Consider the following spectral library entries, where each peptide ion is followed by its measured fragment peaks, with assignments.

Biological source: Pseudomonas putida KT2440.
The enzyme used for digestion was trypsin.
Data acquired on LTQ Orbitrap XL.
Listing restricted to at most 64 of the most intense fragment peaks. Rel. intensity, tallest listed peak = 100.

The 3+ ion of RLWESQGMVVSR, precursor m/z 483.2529
* 101.071 <15> = imm. Q
* 104.053 <23> = imm. M
* 120.081 <33>
* 129.102 <17>
* 130.065 <4>
* 147.113 <13>
* 175.118 <33> = y1
* 219.148 <9>
* 221.128 <31>
* 262.151 <14> = y2
* 274.187 <11>
* 361.218 <77> = y3
* 427.777 <29>
* 456.273 <16> = b3
* 460.287 <100> = y4
* 585.314 <53> = b4
* 591.325 <20> = y5
* 648.347 <93> = y6
* 654.330 <16> = b5-H2O
* 672.346 <16> = b5
* 708.439 <14>
* 717.377 <40>
* 857.422 <47> = b7
Confidence: 0.99